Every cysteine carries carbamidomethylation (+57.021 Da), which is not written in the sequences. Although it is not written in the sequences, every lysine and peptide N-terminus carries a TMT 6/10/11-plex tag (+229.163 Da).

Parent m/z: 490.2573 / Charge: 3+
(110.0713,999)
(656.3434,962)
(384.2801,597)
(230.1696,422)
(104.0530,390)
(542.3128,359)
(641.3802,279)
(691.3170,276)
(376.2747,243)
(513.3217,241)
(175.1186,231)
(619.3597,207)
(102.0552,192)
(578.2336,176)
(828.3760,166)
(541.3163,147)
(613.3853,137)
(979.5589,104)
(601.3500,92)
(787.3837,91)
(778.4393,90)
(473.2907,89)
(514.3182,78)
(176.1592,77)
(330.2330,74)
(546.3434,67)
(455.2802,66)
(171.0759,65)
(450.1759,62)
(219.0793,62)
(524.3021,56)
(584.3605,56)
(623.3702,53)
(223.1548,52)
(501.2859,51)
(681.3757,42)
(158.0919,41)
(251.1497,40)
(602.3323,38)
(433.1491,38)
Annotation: 110.0713 immonium H; 158.0919 y1-17; 175.1186 y1; 230.1696 whole tag; 433.1491 y3-17; 450.1759 y3; 455.2802 b3; 501.2859 b8-18^2+; 514.3182 a4; 524.3021 b4-18; 542.3128 b4; 578.2336 y4; 613.3853 a5; 623.3702 b5-18; 641.3802 b5; 691.3170 y5; 778.4393 b6; 828.3760 y6
Possible peptides: {"PAGSVHLQCDR": "confident, 99%"}
Mods: only the fixed ones
Molecular formula: C58[13C]4H102N19[15N]O19S
Calculated monoisotopic mass: 1467.7455 Da
Intensity explained: 48%
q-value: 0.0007
Source protein: Laminin subunit beta-1 (NEMVEDRAFT_v1g187372, A7S9X8)
Measured neutral mass: 1467.750 Da

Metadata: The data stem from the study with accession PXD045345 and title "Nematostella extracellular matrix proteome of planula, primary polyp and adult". Source organism: Nematostella vectensis. The digesting enzyme was trypsin. For these measurements the instrument was Q Exactive.